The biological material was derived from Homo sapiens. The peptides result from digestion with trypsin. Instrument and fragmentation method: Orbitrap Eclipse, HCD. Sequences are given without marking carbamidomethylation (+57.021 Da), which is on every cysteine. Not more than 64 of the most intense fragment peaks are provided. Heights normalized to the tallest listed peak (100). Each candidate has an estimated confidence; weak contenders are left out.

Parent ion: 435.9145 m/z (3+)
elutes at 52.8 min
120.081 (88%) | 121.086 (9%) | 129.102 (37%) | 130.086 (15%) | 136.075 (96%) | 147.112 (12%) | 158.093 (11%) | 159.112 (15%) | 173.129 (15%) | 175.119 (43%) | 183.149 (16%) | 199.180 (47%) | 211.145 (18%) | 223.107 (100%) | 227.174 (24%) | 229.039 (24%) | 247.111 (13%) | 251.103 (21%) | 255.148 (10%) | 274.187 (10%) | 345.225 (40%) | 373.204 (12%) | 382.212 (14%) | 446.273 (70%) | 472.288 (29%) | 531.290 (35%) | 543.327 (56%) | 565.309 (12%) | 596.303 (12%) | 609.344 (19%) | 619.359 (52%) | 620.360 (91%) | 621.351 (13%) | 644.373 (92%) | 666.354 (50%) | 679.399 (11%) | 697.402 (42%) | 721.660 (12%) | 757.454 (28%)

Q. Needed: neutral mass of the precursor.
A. 1304.722 Da [(m/z − 1.00728) × 3].

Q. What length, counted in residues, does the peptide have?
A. It has 12 residues.

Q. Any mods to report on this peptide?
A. No, none.

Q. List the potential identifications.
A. KPLFGPGYTGIR - 99%

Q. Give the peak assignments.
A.
136.075	imm. Y
120.081	imm. F
446.273	y_4+
543.327	b_5+
666.354	y_6+
175.119	y_1+
697.402	b_7+
345.225	y_3+
609.344	y_5+
211.145	internal PL
183.149	internal PL-CO
382.212	y_7++
373.204	y_7-H2O++
158.093	y_1-NH3+
679.399	b_7-H2O+

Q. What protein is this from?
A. Ubiquitin carboxyl-terminal hydrolase 5 (USP5, P45974), residues 318 to 329.